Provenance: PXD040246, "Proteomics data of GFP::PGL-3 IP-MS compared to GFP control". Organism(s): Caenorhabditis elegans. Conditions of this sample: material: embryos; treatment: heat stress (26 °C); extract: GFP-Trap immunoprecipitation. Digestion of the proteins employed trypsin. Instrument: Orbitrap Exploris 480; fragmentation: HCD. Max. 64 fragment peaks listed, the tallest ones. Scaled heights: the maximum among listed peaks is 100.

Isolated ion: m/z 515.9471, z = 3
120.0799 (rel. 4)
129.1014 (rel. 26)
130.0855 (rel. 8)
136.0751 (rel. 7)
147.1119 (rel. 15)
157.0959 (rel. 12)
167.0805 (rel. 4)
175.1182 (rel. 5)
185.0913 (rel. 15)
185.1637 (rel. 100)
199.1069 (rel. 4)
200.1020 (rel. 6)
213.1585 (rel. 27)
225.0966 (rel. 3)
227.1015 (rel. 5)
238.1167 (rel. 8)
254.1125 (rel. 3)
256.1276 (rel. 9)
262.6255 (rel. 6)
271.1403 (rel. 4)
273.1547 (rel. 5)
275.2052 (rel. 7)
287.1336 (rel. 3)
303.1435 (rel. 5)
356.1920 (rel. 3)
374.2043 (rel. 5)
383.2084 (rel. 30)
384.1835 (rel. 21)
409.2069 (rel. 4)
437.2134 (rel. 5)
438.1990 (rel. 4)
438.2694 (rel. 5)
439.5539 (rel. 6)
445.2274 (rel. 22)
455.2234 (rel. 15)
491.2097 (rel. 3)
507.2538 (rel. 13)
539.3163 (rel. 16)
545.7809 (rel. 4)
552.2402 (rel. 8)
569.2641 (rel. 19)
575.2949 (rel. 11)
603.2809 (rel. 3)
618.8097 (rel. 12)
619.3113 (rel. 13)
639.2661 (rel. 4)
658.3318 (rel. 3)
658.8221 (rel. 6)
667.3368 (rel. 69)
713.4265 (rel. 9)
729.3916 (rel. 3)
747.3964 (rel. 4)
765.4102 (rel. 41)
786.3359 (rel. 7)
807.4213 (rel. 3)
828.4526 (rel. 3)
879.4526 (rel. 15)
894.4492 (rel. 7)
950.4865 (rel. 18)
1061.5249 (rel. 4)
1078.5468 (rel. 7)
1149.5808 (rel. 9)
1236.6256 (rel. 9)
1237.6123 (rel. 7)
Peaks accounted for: y1+ +K at 147.1119, y2+ +K at 275.2052, y3+ +Y at 438.2694, y4+ +T at 539.3163, y6+ +PE at 765.4102, y6++ at 383.2084, y7+ +N at 879.4526, y8+ +A at 950.4865, y9+ +Q at 1078.5468, y10+ +A at 1149.5808, y10++ at 575.2949, y11+ +S at 1236.6256, y11++ at 618.8097, y12++ +P at 667.3368, y12+++ at 445.2274, b2+ +LV at 213.1585, y1-H2O+ at 129.1014, y1-NH3+ at 130.0855, y6-H2O+ at 747.3964, y6-H2O++ at 374.2043, y9-NH3+ at 1061.5249, y12-H2O++ at 658.3318, y12-NH3++ at 658.8221, a2+ at 185.1637, PS-CO internal at 157.0959, PS-H2O internal at 167.0805, PS internal at 185.0913, PE-CO internal at 199.1069, AQ internal at 200.1020, PE internal at 227.1015, PSA-H2O internal at 238.1167, PSA internal at 256.1276, AQA internal at 271.1403, SAQ internal at 287.1336, PSAQ internal at 384.1835, PSAQA internal at 455.2234, PETY internal at 491.2097, PSAQAN internal at 569.2641, Imm-Y at 136.0751, y11++ iso1 at 619.3113
Matches:
- LVPSAQANPETYKK: firm, 99%
PTMs: none | Formula: C69H112N18O22 | Theoretical neutral mass: 1544.8199 Da | Precursor error: -0.2 ppm | Backbone bonds with an ion: 11 of 13 | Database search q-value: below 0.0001 | Species: Caenorhabditis elegans | Precursor neutral mass: 1544.819 Da | Order not fixed by the main ion series: L1-V2, P9-E10